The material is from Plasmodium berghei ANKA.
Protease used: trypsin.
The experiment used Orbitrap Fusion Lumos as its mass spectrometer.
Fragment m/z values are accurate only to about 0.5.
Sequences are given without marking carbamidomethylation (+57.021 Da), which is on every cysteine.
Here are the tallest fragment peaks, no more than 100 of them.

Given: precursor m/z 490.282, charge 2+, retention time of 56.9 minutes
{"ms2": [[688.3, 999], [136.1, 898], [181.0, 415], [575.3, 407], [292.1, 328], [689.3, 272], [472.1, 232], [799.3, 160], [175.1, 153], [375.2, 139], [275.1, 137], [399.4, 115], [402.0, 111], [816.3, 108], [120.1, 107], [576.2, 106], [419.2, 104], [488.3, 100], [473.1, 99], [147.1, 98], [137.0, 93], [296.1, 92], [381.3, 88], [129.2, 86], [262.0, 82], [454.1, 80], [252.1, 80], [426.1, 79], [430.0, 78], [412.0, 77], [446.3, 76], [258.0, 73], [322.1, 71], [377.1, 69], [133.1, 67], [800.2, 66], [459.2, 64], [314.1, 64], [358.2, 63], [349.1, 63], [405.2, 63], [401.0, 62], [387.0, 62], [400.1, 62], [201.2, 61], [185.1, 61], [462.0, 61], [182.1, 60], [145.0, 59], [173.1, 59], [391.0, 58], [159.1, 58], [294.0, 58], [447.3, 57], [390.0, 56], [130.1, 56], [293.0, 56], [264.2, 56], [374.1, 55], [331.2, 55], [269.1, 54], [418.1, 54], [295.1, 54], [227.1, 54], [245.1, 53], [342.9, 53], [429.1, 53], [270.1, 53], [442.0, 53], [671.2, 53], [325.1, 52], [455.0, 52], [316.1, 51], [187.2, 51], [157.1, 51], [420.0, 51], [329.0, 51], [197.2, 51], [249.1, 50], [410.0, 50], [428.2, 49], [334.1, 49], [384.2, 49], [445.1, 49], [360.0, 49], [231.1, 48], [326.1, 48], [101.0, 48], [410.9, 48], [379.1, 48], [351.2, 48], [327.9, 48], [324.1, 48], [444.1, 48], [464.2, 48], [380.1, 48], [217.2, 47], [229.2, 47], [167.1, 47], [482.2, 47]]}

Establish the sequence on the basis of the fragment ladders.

For the precursor at m/z 490.282 in charge state 2+, the neutral mass is 978.549 Da.

y ladder from the C-terminus, baseline water + proton = 19.018:
y1 175.1: +156.1 = R
y2 262.0: +86.9 = S
y3 375.2: +113.2 = L/I
y4 488.3: +113.1 = L/I
y5 575.3: +87.0 = S
y6 688.3: +113.0 = L/I
y7 816.3: +128.0 = K/Q
The whole peptide (MH+) lies 163.3 above the last y ion, matching Y

The peptide assignment is YQLSLISR, for which the calculated mass is 978.550 Da. Caveat: nothing in these steps tells L from I or K from Q.

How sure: 0.99
Fragment ions:
175.1 → y1
262.0 → y2
275.1 → b2-NH3
292.1 → b2
358.2 → y3-NH3
375.2 → y3
377.1 → a3
488.3 → y4
575.3 → y5
576.2 → y5 iso1
688.3 → y6
689.3 → y6 iso1
799.3 → y7-NH3
800.2 → y7-NH3 iso1
816.3 → y7